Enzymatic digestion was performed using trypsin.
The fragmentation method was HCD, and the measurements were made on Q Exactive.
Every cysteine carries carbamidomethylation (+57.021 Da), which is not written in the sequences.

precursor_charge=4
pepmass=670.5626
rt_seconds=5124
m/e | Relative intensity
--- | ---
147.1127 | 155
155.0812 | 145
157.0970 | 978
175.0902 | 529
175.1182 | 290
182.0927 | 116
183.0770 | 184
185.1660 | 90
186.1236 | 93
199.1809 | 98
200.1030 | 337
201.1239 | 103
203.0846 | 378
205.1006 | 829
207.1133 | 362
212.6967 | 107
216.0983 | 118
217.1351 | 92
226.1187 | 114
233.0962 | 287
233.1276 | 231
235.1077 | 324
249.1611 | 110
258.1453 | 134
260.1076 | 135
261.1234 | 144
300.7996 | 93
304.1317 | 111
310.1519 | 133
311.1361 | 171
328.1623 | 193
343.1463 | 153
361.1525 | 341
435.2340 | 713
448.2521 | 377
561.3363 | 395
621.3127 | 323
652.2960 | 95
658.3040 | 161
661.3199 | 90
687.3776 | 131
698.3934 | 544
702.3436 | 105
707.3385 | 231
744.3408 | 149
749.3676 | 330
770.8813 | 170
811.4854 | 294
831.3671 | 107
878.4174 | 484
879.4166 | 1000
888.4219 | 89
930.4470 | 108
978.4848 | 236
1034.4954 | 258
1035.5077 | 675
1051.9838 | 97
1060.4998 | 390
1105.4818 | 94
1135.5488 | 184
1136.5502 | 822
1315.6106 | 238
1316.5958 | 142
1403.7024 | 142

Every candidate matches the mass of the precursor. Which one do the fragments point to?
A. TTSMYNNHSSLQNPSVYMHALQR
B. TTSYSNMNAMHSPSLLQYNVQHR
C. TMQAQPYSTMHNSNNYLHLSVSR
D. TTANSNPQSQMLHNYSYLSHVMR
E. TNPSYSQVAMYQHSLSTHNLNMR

C, which is TMQAQPYSTMHNSNNYLHLSVSR. Compare the matched b and y ions: 2 for A, 1 for B, 13 for C, 1 for D and 2 for E.

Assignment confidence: probable
Fragment matches: a2 (205.10); y6 (698.39); y15-NH3^2 (878.42); y5 (561.34); y18^2 (1060.50); y4 (448.25); b3 (361.15); y7 (811.49); y1 (175.12); b2 (233.10); y18^3 (707.34); internal-QAQ (328.16); y13^2 (770.88); b3-H2O (343.15); y12 (1403.70); y16^2 (930.45); y12^2 (702.34); y18-NH3^2 (1051.98)
Probable co-eluting peptide: AMTGVEQWPYR [z=2] - b2 (203.08); b3 (304.13); y3 (435.23); y4 (621.31); y5 (749.37); y9 (1135.55)